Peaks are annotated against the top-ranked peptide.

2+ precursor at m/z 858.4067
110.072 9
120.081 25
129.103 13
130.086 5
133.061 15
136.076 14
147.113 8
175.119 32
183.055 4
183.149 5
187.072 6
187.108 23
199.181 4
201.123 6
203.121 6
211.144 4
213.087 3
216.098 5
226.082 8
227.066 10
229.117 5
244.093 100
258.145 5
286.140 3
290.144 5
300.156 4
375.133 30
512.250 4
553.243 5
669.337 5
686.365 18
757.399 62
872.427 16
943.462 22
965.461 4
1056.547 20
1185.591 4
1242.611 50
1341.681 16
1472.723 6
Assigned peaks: 244.093 -> b2, 757.399 -> y6, 1242.611 -> y11, 175.119 -> y1, 375.133 -> b3, 943.462 -> y8, 1056.547 -> y9, 686.365 -> y5, 872.427 -> y7, 1341.681 -> y12, 227.066 -> b2-NH3, 226.082 -> b2-H2O, 187.072 -> internal GE, 1472.723 -> y13, 669.337 -> y5-NH3, 216.098 -> a2, 290.144 -> y2, 183.149 -> internal PL-CO, 1185.591 -> y10, 300.156 -> internal GEL, 211.144 -> internal PL, 512.250 -> internal PLWD, 286.140 -> internal VGE
Candidates, best first: {"DQMVGELADAPLWDR": "99%"}
Molecular formula: C74H114N20O25S | Theoretical neutral mass: 1714.7985 Da | Matched intensity: 74% | Backbone bonds with an ion: 11 of 14 | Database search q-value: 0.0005 | Order not fixed by the main ion series: D1-Q2, P11-W13

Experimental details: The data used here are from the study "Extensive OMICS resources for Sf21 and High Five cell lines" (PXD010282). Species listed for the study: Spodoptera frugiperda and Trichoplusia ni. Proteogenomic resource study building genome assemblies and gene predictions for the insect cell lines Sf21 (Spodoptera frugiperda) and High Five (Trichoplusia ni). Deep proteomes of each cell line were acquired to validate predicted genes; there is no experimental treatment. Conditions of this sample: strain: Sf21; material: cells; extract: tryptic peptides, high pH reversed-phase prefractionated; method: MaxQuant Andromeda peak list, HCD FTMS. Proteins were cut into peptides with trypsin. Note that fragments of known charge are reported as if singly charged.